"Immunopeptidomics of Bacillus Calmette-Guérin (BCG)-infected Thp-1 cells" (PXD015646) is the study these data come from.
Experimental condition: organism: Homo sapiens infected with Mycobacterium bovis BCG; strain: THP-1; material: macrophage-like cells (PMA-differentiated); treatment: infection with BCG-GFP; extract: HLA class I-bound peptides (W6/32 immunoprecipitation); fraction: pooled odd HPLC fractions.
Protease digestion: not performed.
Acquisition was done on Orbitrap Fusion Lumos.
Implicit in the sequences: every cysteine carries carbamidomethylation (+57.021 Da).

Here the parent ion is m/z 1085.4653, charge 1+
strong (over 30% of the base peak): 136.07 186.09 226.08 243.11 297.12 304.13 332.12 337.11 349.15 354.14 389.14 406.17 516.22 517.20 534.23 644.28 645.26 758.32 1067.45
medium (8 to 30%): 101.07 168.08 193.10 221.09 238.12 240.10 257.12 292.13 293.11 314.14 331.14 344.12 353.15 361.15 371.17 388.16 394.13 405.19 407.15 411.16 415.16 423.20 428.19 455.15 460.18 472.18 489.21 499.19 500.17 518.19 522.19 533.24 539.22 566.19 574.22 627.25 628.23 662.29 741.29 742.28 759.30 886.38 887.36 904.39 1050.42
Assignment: QGYGQQNQY [99%]
Modified residues: none
Calculated mass: 1084.4574 Da
Precursor error: +0.6 ppm
Intensity explained: 56%
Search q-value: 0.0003
From protein: RNA-binding protein FUS (FUS, P35637)
Order not shown by the fragments: Q1-G2, N7-Q8
Explained peaks: b4-NH3 389.14, b4 406.17, b5-NH3 517.20, precursor-H2O 1067.45, b2 186.09, b3 349.15, Imm-Y 136.07, internal QN 243.11, b5-H2O 516.22, b5 534.23, b6-NH3 645.26, b6-H2O 644.28, b7-H2O 758.32, internal QQN 371.17, b4-H2O 388.16, b7-NH3 759.30, a1 101.07, internal GY 221.09, b8-NH3 887.36, internal GQQ 314.14, y2-H2O 292.13, b8-H2O 886.38, b6 662.29, internal GQQN 428.19, internal QQ 257.12, b8 904.39, internal GY-CO 193.10